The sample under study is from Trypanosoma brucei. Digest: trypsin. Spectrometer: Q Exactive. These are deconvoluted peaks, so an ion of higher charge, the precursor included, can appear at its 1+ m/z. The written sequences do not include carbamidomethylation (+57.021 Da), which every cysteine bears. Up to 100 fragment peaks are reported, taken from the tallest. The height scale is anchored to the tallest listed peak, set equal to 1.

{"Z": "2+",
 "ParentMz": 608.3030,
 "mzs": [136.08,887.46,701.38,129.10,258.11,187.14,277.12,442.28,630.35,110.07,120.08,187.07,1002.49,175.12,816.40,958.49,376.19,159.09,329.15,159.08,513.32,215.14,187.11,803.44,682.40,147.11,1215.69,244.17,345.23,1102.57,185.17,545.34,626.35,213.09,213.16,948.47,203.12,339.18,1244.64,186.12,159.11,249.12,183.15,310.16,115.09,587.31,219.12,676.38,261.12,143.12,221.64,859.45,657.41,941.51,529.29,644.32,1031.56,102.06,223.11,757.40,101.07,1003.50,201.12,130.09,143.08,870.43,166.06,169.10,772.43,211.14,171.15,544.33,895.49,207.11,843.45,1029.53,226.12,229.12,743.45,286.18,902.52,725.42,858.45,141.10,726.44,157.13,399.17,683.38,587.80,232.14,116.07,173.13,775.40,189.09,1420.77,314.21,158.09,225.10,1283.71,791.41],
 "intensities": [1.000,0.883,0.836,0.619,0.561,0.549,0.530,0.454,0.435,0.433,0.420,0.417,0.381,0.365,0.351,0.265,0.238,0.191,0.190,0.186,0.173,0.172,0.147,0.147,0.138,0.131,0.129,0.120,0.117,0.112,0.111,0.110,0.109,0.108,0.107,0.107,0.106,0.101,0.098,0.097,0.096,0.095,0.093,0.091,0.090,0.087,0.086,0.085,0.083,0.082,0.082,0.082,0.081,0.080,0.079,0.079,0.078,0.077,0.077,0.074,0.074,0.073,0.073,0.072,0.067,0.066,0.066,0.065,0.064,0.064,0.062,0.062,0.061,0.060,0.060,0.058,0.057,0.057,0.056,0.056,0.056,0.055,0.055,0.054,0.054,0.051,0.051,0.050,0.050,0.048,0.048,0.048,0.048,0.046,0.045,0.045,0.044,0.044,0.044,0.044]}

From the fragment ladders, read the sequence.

Charge 2+ and m/z 608.3030 put the neutral mass of the precursor at 1214.591 Da.

y series, C-terminal end first, starting from the mass of water plus a proton (19.018):
y1 175.12: +156.10 = R
y2 529.29: +354.17 = K(+226.08)
y3 630.35: +101.06 = T
y4 701.38: +71.03 = A
y5 887.46: +186.08 = W
y6 958.49: +71.03 = A
y7 1029.53: +71.04 = A
From the last y ion to the whole peptide (MH+): 186.07 = a gap, perhaps W, or A + D, or E + G

b-ion ladder, read starting at the N-terminus, from a single proton (1.007):
b ion 187.07: +186.06 = a gap, perhaps W, or A + D, or E + G
b ion 258.11: +71.04 = A
b ion 329.15: +71.04 = A

Sequence with mass gaps: (186.06 Da)AAWATK(bio)R.

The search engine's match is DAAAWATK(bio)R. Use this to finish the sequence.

186.06 = DA (calculated 186.064)
Calculated mass 1214.587 Da; observed 1214.591 Da.

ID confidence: 90%
Assignments:
  175.12 y1
  529.29 y2
  630.35 y3
  701.38 y4
  887.46 y5
  958.49 y6
  1029.53 y7
  187.07 b2
  258.11 b3
  329.15 b4
  158.09 y1-NH3
  870.43 y5-NH3
  159.08 a2
  159.09 Imm-W